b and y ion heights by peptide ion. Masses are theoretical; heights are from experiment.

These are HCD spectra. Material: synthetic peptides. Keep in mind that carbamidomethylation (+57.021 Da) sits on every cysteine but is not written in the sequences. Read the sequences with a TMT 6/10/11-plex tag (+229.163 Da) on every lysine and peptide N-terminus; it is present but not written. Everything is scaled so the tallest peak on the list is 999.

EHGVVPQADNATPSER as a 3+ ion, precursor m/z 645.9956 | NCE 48
x=175.119 y=290 y1
x=248.639 y=559 b2++
x=277.150 y=370 b3++
x=304.162 y=30 y2
x=326.684 y=60 b4++
x=359.213 y=430 b1
x=376.219 y=20 b5++
x=391.194 y=20 y3
x=488.246 y=240 y4
x=496.272 y=280 b2
x=553.293 y=999 b3
x=589.294 y=70 y5
x=652.362 y=380 b4
x=660.331 y=70 y6
x=751.430 y=100 b5
x=774.374 y=180 y7
x=889.401 y=60 y8
x=960.438 y=60 y9
x=1088.497 y=20 y10
x=1185.549 y=30 y11

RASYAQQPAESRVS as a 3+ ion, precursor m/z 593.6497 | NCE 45
x=106.050 y=20 y1
x=193.639 y=90 b1++
x=205.118 y=30 y2
x=272.674 y=110 b3++
x=354.206 y=110 b4++
x=361.219 y=80 y3
x=373.196 y=100 y7++
x=386.271 y=80 b1
x=389.724 y=280 b5++
x=448.251 y=519 y4
x=453.753 y=579 b6++
x=501.254 y=30 y9++
x=517.783 y=310 b7++
x=544.340 y=60 b3
x=577.294 y=200 y5
x=601.828 y=40 b9++
x=648.331 y=400 y6
x=707.404 y=170 b4
x=745.384 y=999 y7
x=778.441 y=340 b5
x=873.442 y=70 y8
x=906.500 y=290 b6
x=1001.501 y=40 y9
x=1034.558 y=60 b7

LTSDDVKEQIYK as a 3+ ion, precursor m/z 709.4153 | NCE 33
x=343.254 y=280 b1
x=376.276 y=330 y1
x=444.302 y=100 b2
x=539.339 y=340 y2
x=609.361 y=170 b7++
x=633.895 y=100 y6++
x=646.361 y=280 b4
x=652.423 y=150 y3
x=673.882 y=290 b8++
x=683.429 y=999 y7++
x=737.911 y=320 b9++
x=740.942 y=420 y8++
x=761.388 y=589 b5
x=780.482 y=260 y4
x=794.453 y=220 b10++
x=798.456 y=60 y9++
x=841.972 y=110 y10++
x=860.456 y=60 b6
x=875.985 y=110 b11++
x=892.496 y=460 y11++
x=909.524 y=160 y5

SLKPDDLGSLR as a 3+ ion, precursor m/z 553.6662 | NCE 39
x=175.119 y=480 y1
x=288.203 y=40 y2
x=317.202 y=150 b1
x=375.235 y=20 y3
x=394.276 y=320 b3++
x=430.286 y=100 b2
x=432.257 y=50 y4
x=436.727 y=10 y8++
x=500.316 y=480 b5++
x=545.341 y=849 y5
x=557.829 y=999 b6++
x=614.371 y=100 b7++
x=615.356 y=80 y9++
x=642.882 y=260 b8++
x=660.367 y=320 y6
x=671.898 y=90 y10++
x=686.398 y=250 b9++
x=742.940 y=130 b10++
x=775.394 y=20 y7
x=787.544 y=20 b3
x=872.447 y=210 y8

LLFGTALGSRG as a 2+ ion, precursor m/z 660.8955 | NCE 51
x=232.140 y=90 y2
x=319.172 y=80 y3
x=343.254 y=999 b1
x=376.194 y=120 y4
x=456.338 y=659 b2
x=489.278 y=60 y5
x=560.315 y=70 y6
x=603.407 y=240 b3
x=660.428 y=400 b4
x=718.384 y=30 y8
x=761.476 y=210 b5
x=832.513 y=60 b6
x=865.453 y=30 y9
x=978.537 y=30 y10

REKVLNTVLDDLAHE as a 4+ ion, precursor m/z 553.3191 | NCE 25
x=285.119 y=390 y2
x=356.156 y=60 y3
x=406.693 y=50 y7++
x=433.943 y=180 b7+++
x=466.966 y=699 b8+++
x=469.241 y=120 y4
x=504.661 y=340 b9+++
x=543.003 y=270 b10+++
x=581.345 y=659 b11+++
x=584.267 y=90 y5
x=619.040 y=350 b12+++
x=642.719 y=999 b13+++
x=650.411 y=60 b7++
x=699.294 y=160 y6
x=699.945 y=90 b8++
x=812.378 y=260 y7
x=871.514 y=60 b11++
x=928.056 y=60 b12++

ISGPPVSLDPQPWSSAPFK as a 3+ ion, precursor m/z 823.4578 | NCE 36
x=310.702 y=40 y3++
x=343.254 y=80 b1
x=376.276 y=210 y1
x=430.286 y=70 b2
x=487.308 y=200 b3
x=523.344 y=80 y2
x=574.819 y=50 y8++
x=584.361 y=80 b4
x=620.397 y=999 y3
x=691.434 y=160 y4
x=778.466 y=170 y5
x=780.482 y=240 b6
x=865.498 y=280 y6
x=867.514 y=180 b7
x=980.598 y=110 b8
x=1051.577 y=60 y7
x=1095.625 y=629 b9
x=1148.630 y=260 y8
x=1192.677 y=10 b10
x=1320.736 y=170 b11
x=1373.741 y=10 y10

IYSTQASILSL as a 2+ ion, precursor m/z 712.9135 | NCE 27
x=132.102 y=64 y1
x=219.134 y=510 y2
x=332.218 y=340 y3
x=694.397 y=128 b4
x=822.456 y=276 b5
x=893.493 y=361 b6
x=980.525 y=999 b7
x=1093.609 y=617 b8
x=1206.693 y=255 b9

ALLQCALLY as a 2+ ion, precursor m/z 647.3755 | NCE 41
x=182.081 y=90 y1
x=295.165 y=70 y2
x=301.207 y=160 b1
x=414.291 y=679 b2
x=527.375 y=999 b3
x=655.434 y=769 b4
x=815.465 y=649 b5
x=886.502 y=539 b6
x=999.586 y=90 b7

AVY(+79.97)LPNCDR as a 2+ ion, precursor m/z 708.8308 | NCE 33
x=175.119 y=999 y1
x=290.146 y=130 y2
x=301.207 y=609 b1
x=400.276 y=440 b2
x=450.177 y=230 y3
x=564.219 y=40 y4
x=643.305 y=330 b3
x=661.272 y=370 y5
x=756.389 y=629 b4
x=774.356 y=100 y6
x=853.442 y=20 b5
x=967.485 y=150 b6
x=1017.386 y=100 y7
x=1116.454 y=150 y8
x=1242.543 y=190 b8

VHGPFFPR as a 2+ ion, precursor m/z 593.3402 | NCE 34
x=175.119 y=230 y1
x=272.172 y=220 y2
x=310.690 y=70 b4++
x=329.239 y=769 b1
x=384.224 y=440 b5++
x=419.240 y=50 y3
x=429.224 y=300 y7++
x=457.758 y=110 b6++
x=466.298 y=400 b2
x=506.284 y=20 b7++
x=523.319 y=280 b3
x=663.361 y=220 y5
x=720.383 y=549 y6
x=767.440 y=190 b5
x=857.442 y=999 y7
x=914.509 y=360 b6